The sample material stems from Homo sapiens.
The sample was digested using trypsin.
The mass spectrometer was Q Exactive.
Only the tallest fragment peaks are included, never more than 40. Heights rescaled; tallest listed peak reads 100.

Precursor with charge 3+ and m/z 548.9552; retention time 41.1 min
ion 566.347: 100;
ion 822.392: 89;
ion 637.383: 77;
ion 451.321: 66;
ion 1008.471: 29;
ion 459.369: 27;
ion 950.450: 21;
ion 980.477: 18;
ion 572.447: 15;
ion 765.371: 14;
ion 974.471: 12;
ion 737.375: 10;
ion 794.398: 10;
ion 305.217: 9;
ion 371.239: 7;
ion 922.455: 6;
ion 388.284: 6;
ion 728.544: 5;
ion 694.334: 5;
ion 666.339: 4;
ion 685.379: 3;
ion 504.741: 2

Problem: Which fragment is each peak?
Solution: y1 = 451.321 | y2 = 566.347 | y3 = 637.383 | b3 = 371.239 | b5 = 694.334 | b6 = 765.371 | b7 = 822.392 | b8 = 1008.471 | b8^2 = 504.741 | a5 = 666.339 | a6 = 737.375 | a7 = 794.398 | a8 = 980.477

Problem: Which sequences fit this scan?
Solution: TLRYC[Carbamidomethyl]AGWADK[TMTpro], very high, 99%

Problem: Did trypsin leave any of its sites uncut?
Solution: 1 skipped, after R3.

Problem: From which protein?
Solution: Aldehyde dehydrogenase 1A1 (ALDH1A1, P00352), residues 129 to 139.

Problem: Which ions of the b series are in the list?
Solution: b3, b5, b6, b7 and b8.

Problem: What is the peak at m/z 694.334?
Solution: Ion: b5. m/z: 694.334. Corresponds to the first 5 residues (TLRYC), charge 1+.